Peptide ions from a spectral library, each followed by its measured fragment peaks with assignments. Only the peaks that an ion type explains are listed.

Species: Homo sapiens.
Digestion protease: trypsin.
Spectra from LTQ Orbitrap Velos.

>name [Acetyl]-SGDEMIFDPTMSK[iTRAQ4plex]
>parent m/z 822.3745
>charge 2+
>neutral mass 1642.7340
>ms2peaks
102.055 [5] a1
104.053 [2] Imm-M
120.081 [3] Imm-F
130.050 [23] b1
145.061 [8] internal GD-CO
145.108 [5] whole tag
169.061 [12] b2-H2O
171.113 [3] internal PT-CO
173.056 [21] internal GD
181.097 [5] internal PT-H2O
199.107 [5] internal PT
233.095 [3] internal TM
245.077 [25] internal DE
261.090 [6] internal EM
274.103 [9] a3
284.088 [32] b3-H2O
291.215 [30] y1
296.124 [4] internal DPT-H2O
302.098 [100] b3
314.134 [3] internal DPT
360.236 [5] y2-H2O
378.247 [41] y2
403.145 [3] a4
413.130 [33] b4-H2O
431.141 [47] b4
433.141 [2] internal GDEM
509.287 [20] y3
562.181 [3] b5
592.324 [3] y4-H2O
610.335 [11] y4
689.376 [6] y5-H2O
707.388 [49] y5
//
Confidence: 99%